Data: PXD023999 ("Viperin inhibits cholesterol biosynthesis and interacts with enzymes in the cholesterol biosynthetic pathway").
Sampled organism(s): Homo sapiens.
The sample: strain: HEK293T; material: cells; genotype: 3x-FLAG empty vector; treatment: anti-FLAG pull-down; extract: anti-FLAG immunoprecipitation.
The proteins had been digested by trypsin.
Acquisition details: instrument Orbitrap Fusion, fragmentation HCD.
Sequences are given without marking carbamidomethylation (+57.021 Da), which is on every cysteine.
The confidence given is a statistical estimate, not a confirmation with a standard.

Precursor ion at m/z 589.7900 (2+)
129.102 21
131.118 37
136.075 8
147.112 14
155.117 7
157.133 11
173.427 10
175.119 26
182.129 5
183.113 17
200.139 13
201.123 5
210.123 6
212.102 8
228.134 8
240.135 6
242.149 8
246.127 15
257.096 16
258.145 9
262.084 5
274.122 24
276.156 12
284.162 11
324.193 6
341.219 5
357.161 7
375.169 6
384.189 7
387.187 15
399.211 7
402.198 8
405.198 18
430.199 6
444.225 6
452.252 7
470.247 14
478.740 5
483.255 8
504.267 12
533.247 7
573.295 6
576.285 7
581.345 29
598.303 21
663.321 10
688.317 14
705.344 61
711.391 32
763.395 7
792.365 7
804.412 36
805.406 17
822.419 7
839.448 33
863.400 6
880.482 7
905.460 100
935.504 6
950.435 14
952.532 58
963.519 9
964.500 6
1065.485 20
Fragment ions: 147.112 (y1 +K) | 276.156 (y2 +E) | 405.198 (y3 +E) | 504.267 (y4 +V) | 705.344 (y6 +NS) | 804.412 (y7 +V) | 905.460 (y8 +T) | 1065.485 (y9 +C) | 533.247 (y9 2+) | 274.122 (b2 +LC) | 375.169 (b3 +T) | 129.102 (y1-H2O) | 258.145 (y2-H2O) | 387.187 (y3-H2O) | 573.295 (y5-H2O) | 688.317 (y6-NH3) | 444.225 (y8-H2O 2+) | 357.161 (b3-H2O) | 246.127 (a2) | 402.198 (int(TVNS))
Call: LCTVNSVEEK 0.99
Mods: only the fixed ones | Molecular formula: C48H83N13O19S | Mass error: +0.5 ppm | Share of listed intensity explained: 43% | Bonds covered: 8 of 9 | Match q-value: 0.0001 | Observed mass: 1177.565 Da | Stretches of unproven order: N5-S6